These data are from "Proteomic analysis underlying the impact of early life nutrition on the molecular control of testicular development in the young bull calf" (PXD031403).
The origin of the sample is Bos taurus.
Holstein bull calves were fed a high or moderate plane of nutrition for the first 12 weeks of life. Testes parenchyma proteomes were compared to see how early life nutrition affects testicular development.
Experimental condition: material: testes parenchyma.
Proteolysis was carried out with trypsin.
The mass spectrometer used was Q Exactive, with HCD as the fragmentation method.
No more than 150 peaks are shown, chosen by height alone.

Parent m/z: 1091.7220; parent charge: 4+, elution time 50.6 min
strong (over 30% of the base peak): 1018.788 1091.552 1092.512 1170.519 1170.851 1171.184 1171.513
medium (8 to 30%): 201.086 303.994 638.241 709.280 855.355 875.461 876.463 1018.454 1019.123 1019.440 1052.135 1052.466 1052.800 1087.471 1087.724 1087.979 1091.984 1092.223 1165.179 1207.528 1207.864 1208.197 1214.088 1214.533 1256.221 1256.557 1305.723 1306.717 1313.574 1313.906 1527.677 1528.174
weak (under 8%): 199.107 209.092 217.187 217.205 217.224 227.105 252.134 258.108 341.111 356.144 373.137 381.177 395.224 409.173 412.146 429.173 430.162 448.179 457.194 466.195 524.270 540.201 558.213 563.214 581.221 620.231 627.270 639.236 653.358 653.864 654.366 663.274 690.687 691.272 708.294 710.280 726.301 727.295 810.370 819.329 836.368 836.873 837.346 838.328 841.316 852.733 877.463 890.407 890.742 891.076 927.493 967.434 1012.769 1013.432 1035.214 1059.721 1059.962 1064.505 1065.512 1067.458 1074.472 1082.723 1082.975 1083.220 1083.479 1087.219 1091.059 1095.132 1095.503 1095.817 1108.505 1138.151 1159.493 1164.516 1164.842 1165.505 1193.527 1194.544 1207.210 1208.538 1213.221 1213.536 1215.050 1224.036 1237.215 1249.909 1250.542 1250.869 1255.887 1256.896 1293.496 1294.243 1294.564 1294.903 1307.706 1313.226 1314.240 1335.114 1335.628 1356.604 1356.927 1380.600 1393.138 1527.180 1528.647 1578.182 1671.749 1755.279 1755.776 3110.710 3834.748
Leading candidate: EPAEGDGAQPEETPGDDNKPDETQGKPEHDEPGAWEETFK
P(correct): 0.90
Other candidates: none close
Mods: none
Elemental formula: C184H267N49O75
Mass error: +0.1 ppm
Backbone bonds with an ion: 18 of 39
Residues the ladder does not order: E1-P2, A3-E4, G7-A8, P14-D17, N18-K26, P27-H29, G33-E36, T38-K40
Marked peaks:
199.11 → a2
201.09 → int AE
209.09 → b2-H2O
227.11 → b2
258.11 → int AEG
356.14 → int PEE
373.14 → int AEGD
395.22 → y3
409.17 → b4-H2O
457.19 → int PEET
466.20 → b5-H2O
524.27 → y4
581.22 → b6-H2O
627.27 → int PGDDNK
638.24 → b7-H2O
709.28 → b8-H2O
710.28 → b8-H2O iso1
727.30 → b8
836.37 → y14++
836.87 → y14++ iso1
837.35 → b9-H2O
838.33 → b9-NH3
855.36 → b9
890.41 → y23+++
890.74 → y23+++ iso1
891.08 → y23+++ iso2
967.43 → y8
1018.45 → y27+++
1018.79 → y27+++ iso1
1019.12 → y27+++ iso2
1019.44 → b29+++
1052.14 → y28+++
1052.47 → y28+++ iso1
1052.80 → y28+++ iso2
1064.51 → y9
1065.51 → y9 iso1
1087.22 → prec-H2O++++
1087.47 → prec-NH3++++
1087.72 → prec-NH3++++ iso1
1087.98 → prec-NH3++++ iso2
1095.13 → y29+++
1138.15 → y30+++
1170.52 → y31+++
1170.85 → y31+++ iso1
1171.18 → y31+++ iso2
1171.51 → y31+++ iso3
1193.53 → y10
1213.22 → y32+++
1255.89 → y34+++
1256.22 → y34+++ iso1
1256.56 → y34+++ iso2
1256.90 → y34+++ iso3
1294.24 → y35+++
1313.23 → y36+++
1335.11 → y23++
1527.18 → y27++
1527.68 → y27++ iso1
1528.17 → y27++ iso2
1528.65 → b29++
1671.75 → y14
1755.28 → y31++
1755.78 → y31++ iso1